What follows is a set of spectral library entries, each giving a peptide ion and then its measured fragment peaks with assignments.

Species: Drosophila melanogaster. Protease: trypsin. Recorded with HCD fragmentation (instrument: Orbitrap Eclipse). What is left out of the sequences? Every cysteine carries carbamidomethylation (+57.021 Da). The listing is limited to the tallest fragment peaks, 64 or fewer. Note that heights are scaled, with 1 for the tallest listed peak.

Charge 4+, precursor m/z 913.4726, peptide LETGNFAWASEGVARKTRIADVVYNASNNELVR
159.0918 0.04 "immonium W"
175.1191 0.14 "y1"
215.1392 0.63 "a2"
243.1341 0.48 "b2"
273.1201 0.11 "internal TGN"
344.1816 0.06 "b3"
387.2726 0.07 "y3"
420.1888 0.04 "internal TGNF"
452.2144 0.05
457.2115 0.04
470.2252 0.04
498.2206 0.10 "b5-NH3"
531.2212 0.05
617.2950 0.04
630.3586 0.06 "y5"
659.3102 0.05
744.4011 0.11 "y6"
771.4144 0.08
806.9326 0.08
815.7831 0.10 "y22+++"
831.4330 0.23 "y7"
880.4668 0.07
887.8073 0.08 "y24+++"
888.1422 0.14 "y24+++ isotope"
902.4700 0.12 "y8"
904.7158 0.04
905.8104 0.04
909.2200 0.05 "p-NH3++++"
909.4725 0.07 "p-NH3++++ isotope"
911.4863 0.27 "y25+++"
966.0007 0.07
973.5140 0.47 "y26+++"
991.5157 0.06
991.8535 0.13
997.1923 0.65 "y27+++"
1009.5327 0.04
1016.5182 0.36 "y9"
1040.5413 0.05
1044.5532 0.05 "b19++"
1046.2148 0.34 "y28+++"
1049.4823 0.06
1078.5552 0.05
1084.2299 0.16 "y29+++"
1084.5638 0.35 "y29+++ isotope"
1097.5638 0.09
1103.2371 0.39 "y30+++"
1115.5898 0.05
1122.2441 0.04
1130.9185 0.05
1131.2476 0.22
1136.9202 1.00 "y31+++"
1138.0695 0.04
1168.5925 0.04
1173.9319 0.06
1174.2644 0.17
1179.5774 0.14 "y10"
1179.9351 0.18 "y32+++"
1197.6241 0.04
1223.1667 0.04 "y22++"
1236.6552 0.05 "b23++"
1278.6455 0.06 "y11"
1322.6947 0.04 "y24-NH3++"
1358.2136 0.05 "y25-NH3++"
1377.7137 0.37 "y12"
How sure: near certain

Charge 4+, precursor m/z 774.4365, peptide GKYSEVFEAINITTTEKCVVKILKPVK
159.0914 0.32
171.1013 0.13
173.1282 0.16
181.6045 0.11
185.0918 0.10
186.0872 0.12
186.1234 0.25 "b2"
196.1805 0.13
200.1023 0.11
200.1391 0.70
201.1232 0.15
212.1033 0.11
215.1390 0.12
216.0977 0.19
228.1341 0.84
261.1597 0.12
299.1727 0.12 "internal AIN"
310.1765 0.13
341.2177 0.49
343.2332 0.36 "y3"
349.1848 0.17 "b3"
488.2848 0.13
565.2621 0.12 "b5"
592.2667 0.10
621.3249 0.25
644.3339 0.11
684.8107 0.10
692.8030 0.10
697.4946 0.11 "y6"
732.3585 0.10
735.3655 0.15
738.3962 0.11
800.1255 0.10
821.9994 0.21 "y14++"
825.5936 0.13 "y7"
849.4088 0.40
864.0160 0.11 "y15-NH3++"
871.4767 0.14
872.5227 0.65 "y15++"
911.1509 0.11
913.0300 0.10
929.0646 0.22 "y16++"
935.4794 0.10
940.4371 0.11 "b8"
962.4922 0.83
977.5798 0.16 "y17-NH3++"
986.0830 0.40 "y17++"
1011.4758 0.46 "b9"
1042.6238 0.12 "y18++"
1061.5608 0.75
1062.5497 0.14
1078.1414 0.19 "y19++"
1124.5583 0.18 "b10"
1139.5220 0.10
1142.6698 0.15 "y20++"
1148.5530 0.09
1191.6039 0.13
1208.6270 1.00
1216.7164 0.14
1217.1996 0.19
1238.6033 0.13 "b11"
1287.6600 0.23
1321.7139 0.46
1374.6986 0.12
How sure: near certain

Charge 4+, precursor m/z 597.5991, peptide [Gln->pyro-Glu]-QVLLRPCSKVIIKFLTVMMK
173.1279 0.13
177.1117 0.23
183.1125 0.45 "a2"
185.1643 0.17
195.1225 0.15
195.1377 0.12
196.1334 0.13
199.1802 0.14
206.6444 0.10
213.1479 0.72
218.0445 0.11
227.2003 0.84
233.1643 0.26 "internal FL-CO"
239.1635 0.35
243.1225 0.19
261.1599 0.11 "internal FL"
267.1956 0.11
278.1526 0.28 "y2"
282.1045 0.11
290.7624 0.10
296.1962 0.13 "a3"
324.1922 0.18 "b3"
332.1639 0.12 "internal TVM"
409.1936 0.33 "y3"
476.9998 0.15
477.7816 0.15
499.2822 0.16 "y8++"
508.2602 0.35 "y4"
552.9943 0.16
568.8310 0.12
573.8247 0.20 "b10-H2O++"
577.3469 0.10
580.2352 0.17
582.8311 0.19 "b10++"
585.0376 0.13
593.3762 0.35 "b5"
594.3720 0.11
609.3085 1.00 "y5"
625.3774 0.10
625.8752 0.16
639.3740 0.13 "b11++"
640.3723 0.15
648.8804 0.14
651.3767 0.16
654.0395 0.11
661.9075 0.12
662.8969 0.20
681.9162 0.21
689.0668 0.29
695.9163 0.12 "b12++"
696.9149 0.12
704.9306 0.14
722.3925 0.81 "y6"
724.4786 0.11
759.9601 0.31 "b13++"
797.5369 0.14
833.4896 0.18 "b14++"
850.4529 0.12 "b7"
869.4600 0.73 "y7"
898.0045 0.16 "y15++"
938.4951 0.12
954.5273 0.16
997.5573 0.18 "y8"
1065.5782 0.24 "b9"
How sure: near certain

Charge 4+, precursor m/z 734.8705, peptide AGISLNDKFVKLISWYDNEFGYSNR
159.0914 0.06 "immonium W"
173.1281 0.04 "internal IS-CO"
175.1185 0.05 "y1"
183.1487 0.02
193.0967 0.03
201.1232 0.03 "internal IS"
223.1683 0.02
226.0818 0.06 "internal NE-H2O"
230.0769 0.04 "internal ND"
241.1795 0.03
242.1495 0.05 "b3"
243.1086 0.05
244.0924 0.04 "internal NE"
246.1242 0.03 "internal SW-CO"
274.1193 0.06 "internal SW"
279.0976 0.02 "internal YD"
311.1710 0.05 "b4-H2O"
329.1818 0.04 "b4"
357.1531 0.03
359.1200 0.03 "internal DNE"
372.1766 0.04 "y6++"
376.1938 0.21 "y3"
396.2597 0.02
442.2647 0.02 "b5"
470.2366 0.03
522.1817 0.03 "internal YDNE"
539.2562 0.17 "y4"
552.2054 0.02 "internal SWYD"
579.2508 0.03 "y5-NH3"
596.2780 1.00 "y5"
628.3796 0.02
643.8751 0.03 "b12++"
671.3368 0.02 "b7"
732.3752 0.03
743.3457 0.53 "y6"
743.9343 0.02 "b14++"
744.4241 0.02
774.4694 0.04
804.4225 0.03
823.4727 0.03
836.9731 0.03 "b15++"
841.2095 0.04
854.3766 0.04 "y7-H2O"
865.9779 0.03
872.3879 0.06 "y7"
887.5538 0.05
918.5047 0.03 "b16++"
919.9800 0.03
946.4952 0.06 "b9"
976.0168 0.10 "b17++"
986.4291 0.06 "y8"
1000.6373 0.13
1025.0281 0.03
1033.0405 0.06 "b18++"
1045.5667 0.14 "b10"
1084.4340 0.03 "y9-NH3"
1097.5579 0.04 "b19++"
1098.0614 0.07 "b19++ isotope"
1101.4608 0.05 "y9"
1113.7262 0.04
1158.6885 0.04
1227.7659 0.09
1399.8264 0.04 "b13"
1400.8351 0.04 "b13 isotope"
How sure: near certain

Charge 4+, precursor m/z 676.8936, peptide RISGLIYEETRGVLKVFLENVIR
175.1185 0.15 "y1"
200.1390 0.09
219.1487 0.10 "internal VF-CO"
233.1644 0.13 "internal FL-CO"
242.1855 0.04 "internal LK"
247.1435 0.07 "internal VF"
261.1590 0.05 "internal FL"
288.2034 0.06 "y2"
387.1331 0.08
387.2709 0.06 "y3"
400.2535 0.05
415.1279 0.10
445.7575 0.06 "y7++"
501.3136 0.34 "y4"
527.3295 0.24 "b5"
530.1542 0.06
549.0034 0.06
596.3558 0.12
599.6837 0.23
605.6870 0.31 "b16+++"
612.3471 0.06 "y5-H2O"
612.4173 0.05 "a6"
616.0173 0.06
621.6870 0.07
630.3560 0.80 "y5"
640.4129 0.23 "b6"
645.3774 0.12
654.7095 0.10 "b17+++"
655.0440 0.14 "b17+++ isotope"
659.8587 0.05 "b11++"
666.1390 0.04
672.6366 0.13 "p-NH3++++"
672.8877 0.14 "p-NH3++++ isotope"
673.1379 0.14 "p-NH3++++ 2nd isotope"
683.0715 0.14
688.3719 0.04 "b12++"
688.8690 0.04 "b12++ isotope"
692.7388 0.04
723.9059 0.10
726.4190 0.04 "y6-NH3"
737.9036 0.30 "b13++"
743.4393 0.78 "y6"
773.4333 0.04 "b20+++"
780.4465 0.17
782.5117 0.05
784.4645 0.05
794.4449 0.80 "b14++"
802.9575 0.36
849.9777 0.06 "b15-NH3++"
858.4916 1.00 "b15++"
890.5073 1.00 "y7"
894.0277 0.13
899.0221 0.09 "b16-H2O++"
908.0259 0.21 "b16++"
913.5093 0.07
915.0297 0.04
932.5217 0.11 "b8"
951.5424 0.07 "y16++"
982.0609 0.05
989.5750 0.26 "y8"
1033.0720 0.08 "y17++"
1033.5731 0.12 "a9"
1061.5613 0.13 "b9"
1076.5709 0.04
How sure: near certain